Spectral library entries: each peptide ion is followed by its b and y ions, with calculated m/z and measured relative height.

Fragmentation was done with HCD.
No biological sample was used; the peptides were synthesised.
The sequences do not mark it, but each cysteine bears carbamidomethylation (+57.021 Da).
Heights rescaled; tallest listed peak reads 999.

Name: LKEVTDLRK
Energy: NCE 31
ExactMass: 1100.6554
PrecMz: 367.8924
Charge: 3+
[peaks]
147.113,231 "y1+"
208.653,699 "y3++"
242.186,157 "b2+"
286.176,46 "b5++"
303.214,146 "y2+"
316.690,371 "y5++"
366.224,73 "y6++"
371.229,134 "b3+"
416.298,999 "y3+"
430.745,299 "y7++"
494.793,762 "y8++"
531.325,554 "y4+"
632.373,745 "y5+"
731.441,411 "y6+"
860.484,297 "y7+"
$$$$

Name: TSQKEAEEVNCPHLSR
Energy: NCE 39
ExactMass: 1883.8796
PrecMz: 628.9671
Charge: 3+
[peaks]
175.119,223 "y1+"
189.087,70 "b2+"
256.651,159 "y4++"
262.151,236 "y2+"
305.177,120 "y5++"
375.235,267 "y3+"
385.192,38 "y6++"
442.214,33 "y7++"
491.748,40 "y8++"
512.294,221 "y4+"
556.269,81 "y9++"
574.283,101 "b5+"
609.347,999 "y5+"
645.320,54 "b6+"
769.377,316 "y6+"
774.363,76 "b7+"
883.420,464 "y7+"
903.405,90 "b8+"
982.489,182 "y8+"
1002.474,27 "b9+"
1111.531,123 "y9+"
1240.574,56 "y10+"
1311.611,35 "y11+"
1440.654,38 "y12+"
$$$$

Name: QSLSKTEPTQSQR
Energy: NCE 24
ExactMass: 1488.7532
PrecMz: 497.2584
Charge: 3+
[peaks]
175.119,48 "y1+"
195.608,6 "y3++"
216.098,116 "b2+"
259.638,60 "y4++"
303.178,59 "y2+"
310.162,17 "y5++"
323.182,4 "b6++"
329.182,35 "b3+"
358.688,999 "y6++"
387.703,27 "b7++"
390.210,541 "y3+"
416.214,6 "b4+"
423.209,10 "y7++"
436.230,4 "b8++"
473.733,16 "y8++"
486.753,30 "b9++"
518.268,741 "y4+"
537.781,143 "y9++"
550.783,6 "b10++"
581.297,470 "y10++"
619.316,222 "y5+"
637.839,488 "y11++"
681.355,345 "y12++"
716.369,536 "y6+"
774.399,42 "b7+"
845.411,31 "y7+"
946.459,46 "y8+"
972.500,5 "b9+"
$$$$

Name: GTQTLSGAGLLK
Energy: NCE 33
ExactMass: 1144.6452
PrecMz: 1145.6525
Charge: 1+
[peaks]
147.113,135 "y1+"
159.076,39 "b2+"
260.197,361 "y2+"
287.135,119 "b3+"
373.281,110 "y3+"
388.183,471 "b4+"
430.302,980 "y4+"
501.267,122 "b5+"
501.340,430 "y5+"
558.361,868 "y6+"
588.299,84 "b6+"
645.393,999 "y7+"
716.357,137 "b8+"
758.477,353 "y8+"
773.379,283 "b9+"
859.525,276 "y9+"
886.463,188 "b10+"
987.583,89 "y10+"
999.547,64 "b11+"
$$$$

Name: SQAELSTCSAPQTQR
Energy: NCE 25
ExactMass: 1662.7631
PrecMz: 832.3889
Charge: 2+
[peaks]
175.119,65 "y1+"
216.098,263 "b2+"
287.135,192 "b3+"
303.178,66 "y2+"
404.225,95 "y3+"
416.178,279 "b4+"
524.746,5 "y9++"
529.262,224 "b5+"
532.284,17 "y4+"
568.262,15 "y10++"
616.294,104 "b6+"
624.804,40 "y11++"
629.337,999 "y5+"
689.325,29 "y12++"
700.374,232 "y6+"
717.341,42 "b7+"
724.844,84 "y13++"
787.406,295 "y7+"
877.372,45 "b8+"
947.436,342 "y8+"
964.404,44 "b9+"
1035.441,127 "b10+"
1048.484,398 "y9+"
1135.516,785 "y10+"
1248.600,315 "y11+"
1260.552,24 "b12+"
1361.600,15 "b13+"
1377.643,118 "y12+"
1448.680,145 "y13+"
1489.659,18 "b14+"
$$$$

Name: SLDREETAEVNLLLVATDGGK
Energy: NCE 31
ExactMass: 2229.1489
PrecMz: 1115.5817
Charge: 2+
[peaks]
204.134,145 "y2+"
261.156,615 "y3+"
477.230,529 "y5+"
548.267,999 "y6+"
622.791,286 "b11++"
647.336,499 "y7+"
679.333,645 "b12++"
735.875,372 "b13++"
760.420,421 "y8+"
958.010,187 "y18++"
1031.464,202 "b9+"
1100.631,203 "y11+"
1244.575,369 "b11+"
1357.659,246 "b12+"
1470.743,345 "b13+"
1583.828,491 "b14+"
1682.896,486 "b15+"
1970.008,236 "b18+"
$$$$

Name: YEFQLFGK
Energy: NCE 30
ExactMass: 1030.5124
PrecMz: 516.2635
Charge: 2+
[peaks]
147.113,90 "y1+"
204.134,185 "y2+"
293.113,497 "b2+"
351.203,280 "y3+"
370.211,32 "y6++"
440.182,37 "b3+"
464.287,242 "y4+"
592.345,124 "y5+"
681.324,18 "b5+"
739.414,999 "y6+"
868.456,371 "y7+"
$$$$

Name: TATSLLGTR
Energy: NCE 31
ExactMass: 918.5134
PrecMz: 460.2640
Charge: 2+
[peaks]
173.092,610 "b2+"
175.119,103 "y1+"
274.140,81 "b3+"
276.167,36 "y2+"
280.182,16 "y5++"
333.188,471 "y3+"
361.172,20 "b4+"
374.222,11 "y7++"
446.272,640 "y4+"
474.256,25 "b5+"
559.356,348 "y5+"
646.388,549 "y6+"
747.436,999 "y7+"
818.473,83 "y8+"
$$$$

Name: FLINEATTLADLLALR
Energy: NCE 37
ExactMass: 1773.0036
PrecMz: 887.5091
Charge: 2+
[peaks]
175.119,837 "y1+"
261.160,999 "b2+"
585.408,899 "y5+"
700.435,155 "y6+"
771.472,549 "y7+"
884.556,483 "y8+"
985.604,541 "y9+"
1086.652,584 "y10+"
1157.689,730 "y11+"
1286.731,191 "y12+"
1400.774,539 "y13+"
$$$$

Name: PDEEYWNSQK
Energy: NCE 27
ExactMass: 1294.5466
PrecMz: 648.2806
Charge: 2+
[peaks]
147.113,201 "y1+"
213.087,972 "b2+"
275.171,102 "y2+"
342.130,598 "b3+"
362.203,367 "y3+"
471.172,687 "b4+"
476.246,479 "y4+"
634.235,415 "b5+"
662.326,788 "y5+"
820.315,198 "b6+"
825.389,918 "y6+"
934.358,117 "b7+"
954.432,618 "y7+"
1021.390,56 "b8+"
1083.474,911 "y8+"
1149.448,14 "b9+"
1198.501,999 "y9+"
$$$$

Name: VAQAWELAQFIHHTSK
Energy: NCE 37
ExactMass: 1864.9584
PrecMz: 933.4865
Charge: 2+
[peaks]
147.113,342 "y1+"
171.113,494 "b2+"
299.171,999 "b3+"
335.193,230 "y3+"
370.208,448 "b4+"
472.251,685 "y4+"
609.310,798 "y5+"
722.394,370 "y6+"
869.463,241 "y7+"
1068.558,471 "y9+"
1181.643,206 "y10+"
1310.685,293 "y11+"
1496.765,217 "y12+"
$$$$

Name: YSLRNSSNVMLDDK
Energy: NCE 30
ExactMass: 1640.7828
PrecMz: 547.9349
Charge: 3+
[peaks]
147.113,239 "y1+"
251.103,138 "b2+"
262.140,559 "y2+"
311.149,62 "y5++"
364.187,19 "b3+"
377.167,361 "y3+"
461.723,142 "b8++"
490.251,650 "y4+"
511.257,99 "b9++"
520.288,26 "b4+"
621.291,999 "y5+"
634.331,57 "b5+"
639.809,80 "y11++"
696.351,441 "y12++"
720.360,282 "y6+"
721.363,196 "b6+"
739.867,547 "y13++"
808.395,191 "b7+"
834.403,246 "y7+"
921.435,19 "y8+"
922.438,643 "b8+"
1021.506,112 "b9+"
$$$$

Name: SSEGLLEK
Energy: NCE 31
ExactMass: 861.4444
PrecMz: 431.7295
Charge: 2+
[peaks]
147.113,615 "y1+"
175.071,602 "b2+"
276.155,456 "y2+"
389.239,429 "y3+"
474.219,50 "b5+"
502.324,83 "y4+"
559.345,847 "y5+"
688.388,999 "y6+"
775.420,383 "y7+"
$$$$